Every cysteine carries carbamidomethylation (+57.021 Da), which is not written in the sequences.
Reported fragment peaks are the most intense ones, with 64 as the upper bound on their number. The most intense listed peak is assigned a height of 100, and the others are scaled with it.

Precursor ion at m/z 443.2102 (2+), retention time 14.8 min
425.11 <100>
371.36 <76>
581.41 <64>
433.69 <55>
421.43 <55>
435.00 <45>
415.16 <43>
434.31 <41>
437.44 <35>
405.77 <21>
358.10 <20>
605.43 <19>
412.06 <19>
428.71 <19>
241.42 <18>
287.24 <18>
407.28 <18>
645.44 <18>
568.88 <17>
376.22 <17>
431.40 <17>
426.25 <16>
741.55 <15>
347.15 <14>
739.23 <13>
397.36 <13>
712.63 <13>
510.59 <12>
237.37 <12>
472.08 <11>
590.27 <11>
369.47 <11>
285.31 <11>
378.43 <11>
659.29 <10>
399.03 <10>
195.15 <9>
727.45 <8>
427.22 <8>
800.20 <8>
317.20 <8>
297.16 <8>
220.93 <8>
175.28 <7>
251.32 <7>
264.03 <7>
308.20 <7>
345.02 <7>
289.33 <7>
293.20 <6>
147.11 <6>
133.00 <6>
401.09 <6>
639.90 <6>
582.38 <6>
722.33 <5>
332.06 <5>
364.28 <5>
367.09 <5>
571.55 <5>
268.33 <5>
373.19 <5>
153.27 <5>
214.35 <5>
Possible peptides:
* GSCAYTVK | 0.99
Mods: only the fixed ones
Calculated monoisotopic mass: 884.4062 Da
Error: -0.4 ppm
Bonds covered: 6 of 7
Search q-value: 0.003
Precursor neutral mass: 884.406 Da
Residues whose order the peaks leave open: T6-V7
Fragment ions:
147.11	y1
347.15	y3
510.59	y4
581.41	y5
741.55	y6
371.36	y6(2+)
415.16	y7(2+)
376.22	b4
739.23	b7
287.24	b3-18
358.10	b4-18
434.31	parent-18(2+)
582.38	y5 iso1

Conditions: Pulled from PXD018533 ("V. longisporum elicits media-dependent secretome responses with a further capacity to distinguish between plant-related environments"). Material from Verticillium longisporum was analysed. Sample details: strain: Vl43; material: culture supernatant (exoproteome); medium: simulated xylem medium; time: 4 days in test medium after 4 days pre-culture. Peptides were produced with trypsin as the protease. Instrument: LTQ Orbitrap Velos; fragmentation: CID. Fragment tolerance: 0.5 m/z.